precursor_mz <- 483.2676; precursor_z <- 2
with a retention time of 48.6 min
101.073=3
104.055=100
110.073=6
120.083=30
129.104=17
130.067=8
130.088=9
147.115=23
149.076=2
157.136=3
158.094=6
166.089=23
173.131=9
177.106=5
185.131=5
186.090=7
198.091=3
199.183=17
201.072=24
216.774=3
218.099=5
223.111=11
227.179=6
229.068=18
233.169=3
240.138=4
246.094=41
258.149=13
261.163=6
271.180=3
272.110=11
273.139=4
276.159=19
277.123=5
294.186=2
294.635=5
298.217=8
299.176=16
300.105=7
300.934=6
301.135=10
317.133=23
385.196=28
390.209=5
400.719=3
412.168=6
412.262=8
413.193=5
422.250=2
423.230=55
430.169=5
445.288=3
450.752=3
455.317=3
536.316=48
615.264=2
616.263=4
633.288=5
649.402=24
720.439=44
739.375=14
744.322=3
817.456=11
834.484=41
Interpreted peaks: immonium M (104.055) | immonium F (120.083) | y1-H2O (129.104) | y1-NH3 (130.088) | y1 (147.115) | internal AL-CO (157.136) | internal NA-CO (158.094) | internal AL (185.131) | internal NA (186.090) | internal LI-CO (199.183) | a2 (218.099) | internal LI (227.179) | b2-NH3 (229.068) | internal IF-CO (233.169) | b2 (246.094) | y2-H2O (258.149) | internal IF (261.163) | y2 (276.159) | internal FE (277.123) | internal ALI (298.217) | internal NAL (299.176) | b3-NH3 (300.105) | b3 (317.133) | internal IFE (390.209) | internal NALI (412.262) | b4-NH3 (413.193) | y3 (423.230) | internal ALIF (445.288) | y4 (536.316) | y5 (649.402) | y6 (720.439) | y7-NH3 (817.456) | y7 (834.484)
Match: MNALIFEK, confident, 99%
Modifications: none | Chemical formula: C44H72N10O12S | Calculated monoisotopic mass: 964.5052 Da | Mass error: +16.0 ppm | Cleavages seen: 7 of 7 | Protein: Quinone oxidoreductase (BTBSAS_160049, A0A1D2L2M9) | Species: Brochothrix thermosphacta | Observed mass: 964.521 Da

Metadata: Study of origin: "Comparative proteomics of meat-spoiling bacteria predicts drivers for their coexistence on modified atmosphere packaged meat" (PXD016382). The sample: material: bacterial cells; medium: meat simulation medium; time: exponential growth phase. Peptides were produced with trypsin as the protease. The spectra come from Q Exactive HF-X, and fragmentation was by HCD.